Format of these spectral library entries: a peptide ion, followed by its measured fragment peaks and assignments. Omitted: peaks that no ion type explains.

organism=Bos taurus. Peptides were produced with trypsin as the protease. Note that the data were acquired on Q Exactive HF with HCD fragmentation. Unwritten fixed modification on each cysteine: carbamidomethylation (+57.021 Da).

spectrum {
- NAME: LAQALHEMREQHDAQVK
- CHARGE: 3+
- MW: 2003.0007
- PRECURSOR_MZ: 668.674
      m/z      Int.     label
-----------------------------
  147.113        66        y1
  157.134        99        a2
  185.128        78        b2
  200.103        60 internal-AQ
  246.181        56        y2
  271.140        39 internal-AQA
  313.187        88        b3
  356.229        17    y3-H2O
  374.240        13        y3
  384.224        68        b4
  445.277        90        y4
  469.315         9        a5
  497.309        11        b5
  560.310        11        y5
  564.615        12    y14+++
  607.298        25    y15+++
  621.309        32     y10++
  630.981        42    y16+++
  634.372         9        b6
  663.000        11 prec-NH3+++
  685.825        23     y11++
  686.329        29 y11++ M+1
  697.361        16        y6
  745.841        11 y12-NH3++
  754.356       100     y12++
  763.403        13        b7
  780.369        32     b13++
  810.900        63     y13++
  815.891        16     b14++
  837.903        12 y14-NH3++
  846.416        84     y14++
  879.919        45     b15++
  901.440        12 y15-H2O++
  901.936        29 y15-NH3++
  910.449        44     y15++
  929.453        10     b16++
  945.966        27     y16++
}
Est. probability: 99%

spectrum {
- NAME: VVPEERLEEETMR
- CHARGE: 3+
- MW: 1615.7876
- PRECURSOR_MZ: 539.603
      m/z      Int.     label
-----------------------------
  158.093         8    y1-NH3
  171.149       100        a2
  175.119        50        y1
  199.144        35        b2
  407.210        11        y3
  473.558        28    y11+++
  532.268         5      y8++
  536.247        12        y4
  596.781        22      y9++
  652.300         6 y10-H2O++
  661.306        38     y10++
  665.294         6        y5
  701.325         6 y11-NH3++
  709.831        77     y11++
}
Est. probability: 99%